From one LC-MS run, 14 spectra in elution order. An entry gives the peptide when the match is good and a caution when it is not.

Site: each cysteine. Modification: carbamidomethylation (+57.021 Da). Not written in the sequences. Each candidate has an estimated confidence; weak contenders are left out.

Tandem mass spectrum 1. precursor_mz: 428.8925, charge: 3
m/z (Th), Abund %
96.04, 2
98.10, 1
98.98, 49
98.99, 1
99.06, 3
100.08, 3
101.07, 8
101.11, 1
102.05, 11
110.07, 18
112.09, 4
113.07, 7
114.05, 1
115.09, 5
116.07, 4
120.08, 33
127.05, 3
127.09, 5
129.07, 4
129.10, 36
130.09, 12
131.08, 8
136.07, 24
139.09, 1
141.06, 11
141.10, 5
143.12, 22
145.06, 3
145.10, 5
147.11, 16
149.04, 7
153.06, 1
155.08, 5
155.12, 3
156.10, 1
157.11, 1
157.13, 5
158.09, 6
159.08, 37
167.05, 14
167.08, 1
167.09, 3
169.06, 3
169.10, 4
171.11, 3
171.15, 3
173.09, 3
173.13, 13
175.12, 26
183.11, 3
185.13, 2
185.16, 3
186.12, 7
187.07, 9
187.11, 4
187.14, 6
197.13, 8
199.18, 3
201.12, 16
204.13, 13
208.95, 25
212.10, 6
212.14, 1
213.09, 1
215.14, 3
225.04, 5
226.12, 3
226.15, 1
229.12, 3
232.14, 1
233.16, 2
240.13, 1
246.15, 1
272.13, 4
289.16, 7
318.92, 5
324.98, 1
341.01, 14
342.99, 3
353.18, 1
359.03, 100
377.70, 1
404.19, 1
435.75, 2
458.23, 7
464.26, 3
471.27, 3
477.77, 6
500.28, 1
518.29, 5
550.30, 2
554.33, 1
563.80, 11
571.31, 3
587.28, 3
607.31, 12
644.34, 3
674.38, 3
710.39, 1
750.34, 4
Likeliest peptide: ASGDNIRIPGER - 0.85; else something unlisted - 0.15
Modified residues: none
Elemental formula: C52H89N19O19
Share of listed intensity explained: 18%
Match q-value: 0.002
Labelled peaks: 175.12 = y1; 458.23 = y4; 477.77 = y8 2+; 563.80 = y10 2+; 607.31 = y11 2+; 159.08 = b2; 157.11 = y1-H2O; 158.09 = y1-NH3; 710.39 = y6-NH3; 141.06 = b2-H2O; 131.08 = a2; 102.05 = immonium E; 112.09 = immonium R-NH3

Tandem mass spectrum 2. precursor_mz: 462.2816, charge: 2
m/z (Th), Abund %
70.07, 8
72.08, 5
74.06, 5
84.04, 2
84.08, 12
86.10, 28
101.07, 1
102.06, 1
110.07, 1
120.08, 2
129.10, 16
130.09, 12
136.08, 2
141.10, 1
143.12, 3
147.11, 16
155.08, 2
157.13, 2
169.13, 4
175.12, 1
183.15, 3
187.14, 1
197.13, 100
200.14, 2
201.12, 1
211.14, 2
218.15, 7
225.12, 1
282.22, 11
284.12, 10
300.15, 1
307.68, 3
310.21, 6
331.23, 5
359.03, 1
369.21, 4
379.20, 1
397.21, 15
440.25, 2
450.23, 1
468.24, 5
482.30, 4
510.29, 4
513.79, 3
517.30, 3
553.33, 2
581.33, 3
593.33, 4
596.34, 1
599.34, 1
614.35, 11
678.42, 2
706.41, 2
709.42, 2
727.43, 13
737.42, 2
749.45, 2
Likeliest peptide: IPSPPTIAK - 0.45; else something unlisted - 0.55
Labelled peaks: 147.11 = y1; 218.15 = y2; 331.23 = y3; 211.14 = b2; 593.33 = b6; 706.41 = b7; 129.10 = y1-H2O; 130.09 = y1-NH3; 200.14 = y2-H2O; 201.12 = y2-NH3; 183.15 = a2; 678.42 = a7; 379.20 = internal PSPP; 70.07 = immonium P; 74.06 = immonium T; 84.08 = immonium K-NH3; 86.10 = immonium L/I

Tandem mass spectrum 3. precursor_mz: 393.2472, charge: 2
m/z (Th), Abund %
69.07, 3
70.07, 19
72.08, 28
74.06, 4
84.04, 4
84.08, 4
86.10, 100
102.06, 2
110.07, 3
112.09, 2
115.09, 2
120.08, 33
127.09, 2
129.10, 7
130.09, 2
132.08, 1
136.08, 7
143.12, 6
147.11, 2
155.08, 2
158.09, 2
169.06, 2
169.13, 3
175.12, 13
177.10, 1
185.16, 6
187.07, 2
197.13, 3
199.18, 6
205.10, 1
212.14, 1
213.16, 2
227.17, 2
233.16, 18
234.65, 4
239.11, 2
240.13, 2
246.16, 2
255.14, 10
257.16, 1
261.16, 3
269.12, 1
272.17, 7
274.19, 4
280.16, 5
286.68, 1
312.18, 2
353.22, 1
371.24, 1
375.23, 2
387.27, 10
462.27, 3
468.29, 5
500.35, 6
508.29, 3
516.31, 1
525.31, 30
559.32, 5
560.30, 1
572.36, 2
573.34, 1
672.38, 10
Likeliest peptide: EGVILVR - 0.85; else something unlisted - 0.15
Modified residues: none
Elemental formula: C35H64N10O10
Share of listed intensity explained: 46%
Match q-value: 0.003
Labelled peaks: 175.12 = y1; 274.19 = y2; 387.27 = y3; 500.35 = y4; 187.07 = b2; 158.09 = y1-NH3; 257.16 = y2-NH3; 169.06 = b2-H2O; 102.06 = a1; 185.16 = internal VI-CO; 199.18 = internal IL-CO; 213.16 = internal VI; 227.17 = internal IL; 72.08 = immonium V; 84.04 = immonium E-H2O; 86.10 = immonium L/I; 112.09 = immonium R-NH3

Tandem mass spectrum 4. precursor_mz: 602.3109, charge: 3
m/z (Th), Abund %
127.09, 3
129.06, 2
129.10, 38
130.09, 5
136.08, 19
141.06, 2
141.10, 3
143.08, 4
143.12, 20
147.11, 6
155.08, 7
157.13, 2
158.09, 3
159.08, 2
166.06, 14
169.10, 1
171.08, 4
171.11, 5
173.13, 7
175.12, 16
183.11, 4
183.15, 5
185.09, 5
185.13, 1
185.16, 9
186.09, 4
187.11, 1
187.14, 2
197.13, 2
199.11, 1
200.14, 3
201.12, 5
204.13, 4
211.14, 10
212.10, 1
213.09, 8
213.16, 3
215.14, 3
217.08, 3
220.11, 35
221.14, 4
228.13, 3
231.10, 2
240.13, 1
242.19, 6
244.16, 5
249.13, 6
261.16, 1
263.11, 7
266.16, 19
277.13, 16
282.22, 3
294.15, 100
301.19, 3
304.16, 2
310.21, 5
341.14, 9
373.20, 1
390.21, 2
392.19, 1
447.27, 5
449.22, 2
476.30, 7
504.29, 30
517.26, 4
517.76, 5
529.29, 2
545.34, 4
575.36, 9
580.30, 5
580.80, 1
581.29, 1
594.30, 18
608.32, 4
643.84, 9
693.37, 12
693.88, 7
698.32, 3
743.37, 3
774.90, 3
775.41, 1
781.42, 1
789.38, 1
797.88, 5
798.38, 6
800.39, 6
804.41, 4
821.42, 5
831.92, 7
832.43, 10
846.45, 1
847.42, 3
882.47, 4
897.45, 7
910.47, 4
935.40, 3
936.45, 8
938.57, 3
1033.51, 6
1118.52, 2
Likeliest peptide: AAGGYVAGGRVEGDLAVSR - 0.75; else something unlisted - 0.25
Labelled peaks: 175.12 = y1; 545.34 = y5; 608.32 = y12 2+; 643.84 = y13 2+; 693.37 = y14 2+; 774.90 = y15 2+; 831.92 = y17 2+; 143.08 = b2; 158.09 = y1-NH3; 136.08 = immonium Y; 832.43 = y17 2+ 13C

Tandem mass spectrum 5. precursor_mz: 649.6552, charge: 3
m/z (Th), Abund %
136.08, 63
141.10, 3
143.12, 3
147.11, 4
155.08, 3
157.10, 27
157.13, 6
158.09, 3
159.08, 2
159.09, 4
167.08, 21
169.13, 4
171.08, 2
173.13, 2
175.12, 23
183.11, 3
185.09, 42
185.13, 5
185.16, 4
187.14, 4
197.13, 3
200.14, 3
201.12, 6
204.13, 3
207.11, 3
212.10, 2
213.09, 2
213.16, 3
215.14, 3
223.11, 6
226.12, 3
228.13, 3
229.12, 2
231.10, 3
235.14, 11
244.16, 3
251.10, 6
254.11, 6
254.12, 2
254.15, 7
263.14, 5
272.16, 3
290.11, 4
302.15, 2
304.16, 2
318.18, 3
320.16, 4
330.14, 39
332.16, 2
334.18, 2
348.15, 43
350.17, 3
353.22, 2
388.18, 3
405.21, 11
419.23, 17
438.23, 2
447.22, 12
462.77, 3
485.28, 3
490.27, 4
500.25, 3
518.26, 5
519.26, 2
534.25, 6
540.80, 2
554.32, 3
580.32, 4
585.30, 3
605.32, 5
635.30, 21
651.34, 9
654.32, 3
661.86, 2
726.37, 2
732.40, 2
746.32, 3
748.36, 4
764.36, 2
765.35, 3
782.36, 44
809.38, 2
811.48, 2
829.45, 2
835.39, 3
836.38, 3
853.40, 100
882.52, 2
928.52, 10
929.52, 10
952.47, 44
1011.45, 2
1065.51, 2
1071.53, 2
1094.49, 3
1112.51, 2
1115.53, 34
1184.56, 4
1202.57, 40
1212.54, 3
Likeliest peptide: no confident match

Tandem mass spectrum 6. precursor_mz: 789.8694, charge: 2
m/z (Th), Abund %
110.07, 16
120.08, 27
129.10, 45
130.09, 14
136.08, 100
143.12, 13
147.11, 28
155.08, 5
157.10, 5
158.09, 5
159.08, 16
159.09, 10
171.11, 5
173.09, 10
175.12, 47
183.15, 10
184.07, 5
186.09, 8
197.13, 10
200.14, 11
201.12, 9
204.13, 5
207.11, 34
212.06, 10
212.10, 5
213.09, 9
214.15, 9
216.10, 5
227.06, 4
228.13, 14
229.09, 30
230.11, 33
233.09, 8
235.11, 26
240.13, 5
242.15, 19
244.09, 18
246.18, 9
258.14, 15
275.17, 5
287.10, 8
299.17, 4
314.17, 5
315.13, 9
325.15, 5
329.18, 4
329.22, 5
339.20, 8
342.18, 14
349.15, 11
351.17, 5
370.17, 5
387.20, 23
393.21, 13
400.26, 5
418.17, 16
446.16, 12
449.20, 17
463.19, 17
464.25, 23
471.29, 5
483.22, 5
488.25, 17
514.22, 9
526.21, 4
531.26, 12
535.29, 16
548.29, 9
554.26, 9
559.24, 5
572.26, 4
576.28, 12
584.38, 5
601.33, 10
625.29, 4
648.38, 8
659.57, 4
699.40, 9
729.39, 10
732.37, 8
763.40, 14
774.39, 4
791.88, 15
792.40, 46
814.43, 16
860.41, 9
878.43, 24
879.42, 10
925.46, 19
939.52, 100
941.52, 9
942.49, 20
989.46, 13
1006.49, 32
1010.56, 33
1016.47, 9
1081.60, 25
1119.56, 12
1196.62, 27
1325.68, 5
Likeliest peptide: unknown

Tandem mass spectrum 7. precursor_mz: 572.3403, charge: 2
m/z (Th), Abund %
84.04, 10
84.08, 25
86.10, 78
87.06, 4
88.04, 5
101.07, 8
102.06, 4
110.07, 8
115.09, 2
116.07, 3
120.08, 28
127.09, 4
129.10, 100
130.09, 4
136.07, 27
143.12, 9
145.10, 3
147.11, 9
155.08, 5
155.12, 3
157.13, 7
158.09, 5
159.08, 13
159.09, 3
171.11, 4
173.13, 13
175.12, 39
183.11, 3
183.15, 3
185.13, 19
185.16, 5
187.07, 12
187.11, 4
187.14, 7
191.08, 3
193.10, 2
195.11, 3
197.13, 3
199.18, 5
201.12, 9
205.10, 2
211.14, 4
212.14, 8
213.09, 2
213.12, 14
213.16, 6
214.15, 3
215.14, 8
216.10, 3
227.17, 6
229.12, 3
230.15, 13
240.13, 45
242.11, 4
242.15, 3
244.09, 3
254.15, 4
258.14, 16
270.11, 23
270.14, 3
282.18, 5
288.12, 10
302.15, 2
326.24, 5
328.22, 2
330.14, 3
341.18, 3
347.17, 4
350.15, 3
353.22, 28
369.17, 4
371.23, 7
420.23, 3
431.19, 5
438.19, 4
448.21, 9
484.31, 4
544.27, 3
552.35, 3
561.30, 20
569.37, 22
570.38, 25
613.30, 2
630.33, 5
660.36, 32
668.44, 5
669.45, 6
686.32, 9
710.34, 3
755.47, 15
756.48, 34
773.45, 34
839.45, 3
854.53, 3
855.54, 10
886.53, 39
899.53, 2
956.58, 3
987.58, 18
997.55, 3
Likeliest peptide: not identified

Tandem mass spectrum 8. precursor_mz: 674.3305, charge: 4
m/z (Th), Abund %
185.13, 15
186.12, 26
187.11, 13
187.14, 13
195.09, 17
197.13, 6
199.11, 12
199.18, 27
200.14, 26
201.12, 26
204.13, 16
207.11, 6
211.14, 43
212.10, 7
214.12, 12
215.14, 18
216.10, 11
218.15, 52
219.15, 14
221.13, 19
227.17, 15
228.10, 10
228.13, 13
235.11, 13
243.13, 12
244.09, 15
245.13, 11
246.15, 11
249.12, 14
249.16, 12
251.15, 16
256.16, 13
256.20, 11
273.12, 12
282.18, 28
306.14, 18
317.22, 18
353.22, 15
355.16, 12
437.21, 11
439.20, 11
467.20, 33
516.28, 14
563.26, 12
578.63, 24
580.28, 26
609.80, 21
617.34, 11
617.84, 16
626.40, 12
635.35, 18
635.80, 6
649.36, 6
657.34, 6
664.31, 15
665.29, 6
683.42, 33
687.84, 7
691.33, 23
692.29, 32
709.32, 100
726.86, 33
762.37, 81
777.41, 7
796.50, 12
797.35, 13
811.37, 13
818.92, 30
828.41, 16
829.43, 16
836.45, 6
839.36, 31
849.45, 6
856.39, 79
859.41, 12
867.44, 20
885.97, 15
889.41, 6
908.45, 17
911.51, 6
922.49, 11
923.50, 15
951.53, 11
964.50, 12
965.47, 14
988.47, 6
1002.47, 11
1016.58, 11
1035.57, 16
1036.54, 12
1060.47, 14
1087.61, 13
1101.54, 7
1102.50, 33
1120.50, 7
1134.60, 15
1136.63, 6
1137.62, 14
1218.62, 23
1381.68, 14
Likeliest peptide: no confident match

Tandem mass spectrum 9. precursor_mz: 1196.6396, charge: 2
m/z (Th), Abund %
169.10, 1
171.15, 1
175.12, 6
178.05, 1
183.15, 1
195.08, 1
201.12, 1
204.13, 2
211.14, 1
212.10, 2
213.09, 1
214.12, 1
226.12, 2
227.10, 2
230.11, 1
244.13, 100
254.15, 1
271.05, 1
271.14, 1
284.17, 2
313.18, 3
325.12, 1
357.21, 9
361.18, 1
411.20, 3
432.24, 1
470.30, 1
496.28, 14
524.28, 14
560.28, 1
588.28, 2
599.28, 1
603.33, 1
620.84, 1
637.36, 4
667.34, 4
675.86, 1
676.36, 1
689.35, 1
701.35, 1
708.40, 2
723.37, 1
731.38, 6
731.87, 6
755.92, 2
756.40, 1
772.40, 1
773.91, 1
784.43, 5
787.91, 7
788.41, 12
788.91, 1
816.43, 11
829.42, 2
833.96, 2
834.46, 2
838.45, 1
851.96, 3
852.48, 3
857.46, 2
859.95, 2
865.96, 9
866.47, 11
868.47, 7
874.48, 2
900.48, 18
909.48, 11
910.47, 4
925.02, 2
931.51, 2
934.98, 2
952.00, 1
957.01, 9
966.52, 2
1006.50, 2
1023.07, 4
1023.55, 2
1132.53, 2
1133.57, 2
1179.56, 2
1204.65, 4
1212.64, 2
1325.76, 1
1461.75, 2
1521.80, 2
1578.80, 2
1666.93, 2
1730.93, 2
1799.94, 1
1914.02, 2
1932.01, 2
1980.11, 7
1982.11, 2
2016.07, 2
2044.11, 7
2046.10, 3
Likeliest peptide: unknown

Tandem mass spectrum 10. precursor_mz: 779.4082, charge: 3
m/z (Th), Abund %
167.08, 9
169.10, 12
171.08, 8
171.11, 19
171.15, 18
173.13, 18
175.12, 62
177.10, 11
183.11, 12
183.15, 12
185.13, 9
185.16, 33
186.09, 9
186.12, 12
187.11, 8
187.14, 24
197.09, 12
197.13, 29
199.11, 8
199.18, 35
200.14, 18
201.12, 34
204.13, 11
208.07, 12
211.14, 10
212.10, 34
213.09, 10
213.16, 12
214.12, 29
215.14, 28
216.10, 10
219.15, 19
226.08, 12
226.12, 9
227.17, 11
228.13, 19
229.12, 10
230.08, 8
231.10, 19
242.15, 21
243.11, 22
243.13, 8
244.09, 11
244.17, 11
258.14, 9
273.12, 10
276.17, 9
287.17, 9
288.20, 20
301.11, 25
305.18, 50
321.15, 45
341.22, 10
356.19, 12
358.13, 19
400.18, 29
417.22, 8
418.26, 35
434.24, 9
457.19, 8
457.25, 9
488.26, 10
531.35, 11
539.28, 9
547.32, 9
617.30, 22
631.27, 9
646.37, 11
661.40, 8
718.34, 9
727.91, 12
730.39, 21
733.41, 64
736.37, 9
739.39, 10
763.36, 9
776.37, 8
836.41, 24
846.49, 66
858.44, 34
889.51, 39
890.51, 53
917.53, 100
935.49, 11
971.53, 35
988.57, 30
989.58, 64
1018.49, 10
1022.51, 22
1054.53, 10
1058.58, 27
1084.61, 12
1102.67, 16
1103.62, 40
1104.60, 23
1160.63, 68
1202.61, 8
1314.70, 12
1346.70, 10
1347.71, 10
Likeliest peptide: unknown

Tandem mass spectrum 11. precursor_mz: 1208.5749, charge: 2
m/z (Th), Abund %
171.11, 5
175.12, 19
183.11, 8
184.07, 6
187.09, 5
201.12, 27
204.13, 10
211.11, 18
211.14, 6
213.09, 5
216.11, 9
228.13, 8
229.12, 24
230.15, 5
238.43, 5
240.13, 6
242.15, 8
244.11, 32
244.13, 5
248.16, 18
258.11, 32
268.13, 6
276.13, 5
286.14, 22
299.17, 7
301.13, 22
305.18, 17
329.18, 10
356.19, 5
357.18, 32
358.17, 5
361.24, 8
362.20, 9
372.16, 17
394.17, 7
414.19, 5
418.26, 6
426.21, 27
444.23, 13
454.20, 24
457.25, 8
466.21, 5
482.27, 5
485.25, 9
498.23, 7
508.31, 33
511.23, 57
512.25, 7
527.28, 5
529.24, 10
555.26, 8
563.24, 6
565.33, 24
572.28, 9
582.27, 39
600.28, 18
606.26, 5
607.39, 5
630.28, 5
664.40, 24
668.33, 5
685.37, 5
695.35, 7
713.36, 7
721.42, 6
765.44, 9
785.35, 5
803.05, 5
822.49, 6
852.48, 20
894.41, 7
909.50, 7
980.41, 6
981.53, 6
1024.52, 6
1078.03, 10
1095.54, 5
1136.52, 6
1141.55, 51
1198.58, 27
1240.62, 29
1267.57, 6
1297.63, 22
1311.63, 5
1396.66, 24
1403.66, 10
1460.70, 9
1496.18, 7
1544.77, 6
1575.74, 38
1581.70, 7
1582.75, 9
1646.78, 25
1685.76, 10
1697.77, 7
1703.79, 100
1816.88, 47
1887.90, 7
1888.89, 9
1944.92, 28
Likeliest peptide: unidentified

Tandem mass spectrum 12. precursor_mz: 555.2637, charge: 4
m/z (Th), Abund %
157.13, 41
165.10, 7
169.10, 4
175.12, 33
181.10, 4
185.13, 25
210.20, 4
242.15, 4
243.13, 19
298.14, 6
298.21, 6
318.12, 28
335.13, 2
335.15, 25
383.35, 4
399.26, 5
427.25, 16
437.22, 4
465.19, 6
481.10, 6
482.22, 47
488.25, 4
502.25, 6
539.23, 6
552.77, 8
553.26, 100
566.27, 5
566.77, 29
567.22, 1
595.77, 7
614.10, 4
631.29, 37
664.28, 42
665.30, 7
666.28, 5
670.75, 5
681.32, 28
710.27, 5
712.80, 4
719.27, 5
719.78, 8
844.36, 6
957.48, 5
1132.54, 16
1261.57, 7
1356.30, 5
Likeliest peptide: no confident match

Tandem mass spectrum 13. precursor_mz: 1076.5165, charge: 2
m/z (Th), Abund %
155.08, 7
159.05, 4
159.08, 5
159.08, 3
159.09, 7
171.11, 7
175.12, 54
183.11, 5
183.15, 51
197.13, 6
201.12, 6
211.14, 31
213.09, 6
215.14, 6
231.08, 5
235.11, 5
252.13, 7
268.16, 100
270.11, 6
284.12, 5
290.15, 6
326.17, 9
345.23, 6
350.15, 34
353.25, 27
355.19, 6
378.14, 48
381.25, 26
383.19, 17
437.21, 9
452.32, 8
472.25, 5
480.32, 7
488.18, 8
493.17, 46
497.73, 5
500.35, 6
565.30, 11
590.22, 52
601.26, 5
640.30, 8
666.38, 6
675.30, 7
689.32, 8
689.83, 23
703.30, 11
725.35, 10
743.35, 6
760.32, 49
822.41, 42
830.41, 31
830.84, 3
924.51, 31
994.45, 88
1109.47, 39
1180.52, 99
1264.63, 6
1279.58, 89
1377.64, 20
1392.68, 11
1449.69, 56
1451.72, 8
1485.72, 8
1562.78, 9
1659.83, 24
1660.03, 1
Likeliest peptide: no reliable match

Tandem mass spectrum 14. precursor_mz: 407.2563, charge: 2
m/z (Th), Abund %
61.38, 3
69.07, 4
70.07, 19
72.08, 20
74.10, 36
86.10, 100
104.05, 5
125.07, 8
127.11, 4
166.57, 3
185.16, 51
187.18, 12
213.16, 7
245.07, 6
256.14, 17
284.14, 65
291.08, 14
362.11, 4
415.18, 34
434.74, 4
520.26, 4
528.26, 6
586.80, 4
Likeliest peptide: unknown

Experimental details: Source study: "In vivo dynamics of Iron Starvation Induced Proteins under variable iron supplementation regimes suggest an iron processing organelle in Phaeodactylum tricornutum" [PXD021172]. The sample was prepared from Phaeodactylum tricornutum. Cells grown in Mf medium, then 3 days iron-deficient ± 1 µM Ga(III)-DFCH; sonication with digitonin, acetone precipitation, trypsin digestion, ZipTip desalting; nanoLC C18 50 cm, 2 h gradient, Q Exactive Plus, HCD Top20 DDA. Sample conditions: material: cells. Cleaved with trypsin. The peptides were measured on Q Exactive Plus.